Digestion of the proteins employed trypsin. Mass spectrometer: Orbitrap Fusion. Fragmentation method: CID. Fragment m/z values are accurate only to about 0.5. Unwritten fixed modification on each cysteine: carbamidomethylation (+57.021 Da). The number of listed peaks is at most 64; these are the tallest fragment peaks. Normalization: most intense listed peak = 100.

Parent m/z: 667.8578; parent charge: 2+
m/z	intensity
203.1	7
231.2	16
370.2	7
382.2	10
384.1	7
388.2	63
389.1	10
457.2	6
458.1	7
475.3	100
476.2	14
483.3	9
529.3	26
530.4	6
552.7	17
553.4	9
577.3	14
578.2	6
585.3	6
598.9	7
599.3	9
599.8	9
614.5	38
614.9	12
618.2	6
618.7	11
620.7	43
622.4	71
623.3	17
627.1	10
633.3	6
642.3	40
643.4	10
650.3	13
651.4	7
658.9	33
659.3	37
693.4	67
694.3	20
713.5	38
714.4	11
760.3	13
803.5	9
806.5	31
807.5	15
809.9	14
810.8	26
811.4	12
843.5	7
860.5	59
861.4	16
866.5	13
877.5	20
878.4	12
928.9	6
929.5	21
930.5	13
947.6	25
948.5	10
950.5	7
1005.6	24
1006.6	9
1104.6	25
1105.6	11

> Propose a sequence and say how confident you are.
VMVQALAFSPSGK
Probability: 0.99

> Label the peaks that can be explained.
203.1,a2
231.2,b2
370.2,y4-H2O
388.2,y4
389.1,y4+i
457.2,y5-H2O
475.3,y5
476.2,y5+i
529.3,b5
530.4,b5+i
552.7,y11²⁺
618.2,y12²⁺
622.4,y6
623.3,y6+i
642.3,b6
643.4,b6+i
659.3,precursor-H2O²⁺
693.4,y7
694.3,y7+i
713.5,b7
714.4,b7+i
806.5,y8
807.5,y8+i
843.5,b8-NH3
860.5,b8
861.4,b8+i
877.5,y9
878.4,y9+i
929.5,b9-H2O
947.6,b9
948.5,b9+i
1005.6,y10
1006.6,y10+i
1104.6,y11
1105.6,y11+i